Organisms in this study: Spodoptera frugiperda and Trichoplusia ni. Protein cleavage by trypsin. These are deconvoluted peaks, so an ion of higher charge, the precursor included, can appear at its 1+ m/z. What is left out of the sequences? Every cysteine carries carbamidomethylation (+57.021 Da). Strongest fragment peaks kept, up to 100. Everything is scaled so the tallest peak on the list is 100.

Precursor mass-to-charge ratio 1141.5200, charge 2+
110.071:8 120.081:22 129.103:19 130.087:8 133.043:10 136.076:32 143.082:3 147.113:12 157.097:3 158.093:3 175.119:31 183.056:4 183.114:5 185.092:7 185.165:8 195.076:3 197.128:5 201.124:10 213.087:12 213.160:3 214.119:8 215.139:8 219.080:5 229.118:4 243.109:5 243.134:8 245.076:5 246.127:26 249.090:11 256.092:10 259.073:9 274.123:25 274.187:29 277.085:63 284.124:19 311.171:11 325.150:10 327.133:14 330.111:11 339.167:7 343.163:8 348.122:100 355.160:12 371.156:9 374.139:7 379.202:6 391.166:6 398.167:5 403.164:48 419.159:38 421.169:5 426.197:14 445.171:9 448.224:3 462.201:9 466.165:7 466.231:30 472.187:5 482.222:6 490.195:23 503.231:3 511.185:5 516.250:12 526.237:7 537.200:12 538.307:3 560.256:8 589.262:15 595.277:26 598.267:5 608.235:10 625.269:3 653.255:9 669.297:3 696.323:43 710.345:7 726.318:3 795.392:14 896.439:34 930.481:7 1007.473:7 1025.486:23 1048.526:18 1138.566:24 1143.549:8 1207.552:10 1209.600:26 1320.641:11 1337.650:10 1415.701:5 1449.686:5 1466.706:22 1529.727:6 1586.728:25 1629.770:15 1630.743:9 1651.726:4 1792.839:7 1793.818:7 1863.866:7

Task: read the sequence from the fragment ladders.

Precursor record: m/z 1141.5200 | charge 2+ | neutral mass 2281.025 Da.

y ions: C-terminus first, starting mass water plus a proton (19.018):
y1 147.113: +128.095 = K
y3 379.202: +232.089 = possibly M + T
y4 466.231: +87.029 = S
y5 595.277: +129.046 = E
y6 696.323: +101.046 = T
y7 795.392: +99.069 = V
y8 896.439: +101.047 = T
y9 1025.486: +129.047 = E
y10 1138.566: +113.080 = L/I
y11 1209.600: +71.034 = A
y12 1337.650: +128.050 = Q
y13 1466.706: +129.056 = E
y14 1629.770: +163.064 = Y
y15 1792.839: +163.069 = Y
y16 1863.866: +71.027 = A
Last y -> MH+ (whole peptide): 418.17 = an open gap

b ladder from the N-terminus, baseline proton = 1.007:
b2 277.085: +276.078 = possibly E + M(+15.99)
b3 348.122: +71.037 = A
b4 419.159: +71.037 = A
b5 490.195: +71.036 = A
b6 653.255: +163.060 = Y

That gives <gap 276.078>AAAYYEQALETVTES<gap 232.089>K; these steps do not settle the rest. Each L may be isoleucine.

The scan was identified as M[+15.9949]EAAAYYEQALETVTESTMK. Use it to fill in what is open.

The gap of 276.078 is M[+15.9949]E, calculated 276.078.
The gap of 232.089 is TM, calculated 232.088.
The peptide's calculated mass is 2281.013 Da.

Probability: 0.90
What each peak is: y1-H2O = 129.10; y1-NH3 = 130.09; imm(Y) = 136.08; internal AA = 143.08; y1 = 147.11; internal TV-H2O = 183.11; internal TV = 201.12; b2-CH4SO = 213.09; internal AAA = 214.12; internal LE-CO = 215.14; internal LE = 243.13; a2 = 249.09; b2-H2O = 259.07; b2 = 277.09; b3-CH4SO = 284.12; internal YY = 327.13; b3-H2O = 330.11; internal EAAA = 343.16; b3 = 348.12; b4-CH4SO = 355.16; y3 = 379.20; a4 = 391.17; internal YEQ-H2O = 403.16; b4 = 419.16; internal YEQ = 421.17; b5-CH4SO = 426.20; y4-H2O = 448.22; a5 = 462.20; y4 = 466.23; b5-H2O = 472.19; b5 = 490.20; b6-CH4SO = 589.26; y5 = 595.28; a6 = 625.27; b6 = 653.26; y6 = 696.32; y7 = 795.39; y8 = 896.44; y9-H2O = 1007.47; y9 = 1025.49; y10 = 1138.57; y11 = 1209.60; y12-NH3 = 1320.64; y12 = 1337.65; y13-NH3 = 1449.69; y13 = 1466.71; y14 = 1629.77; y15 = 1792.84; y16 = 1863.87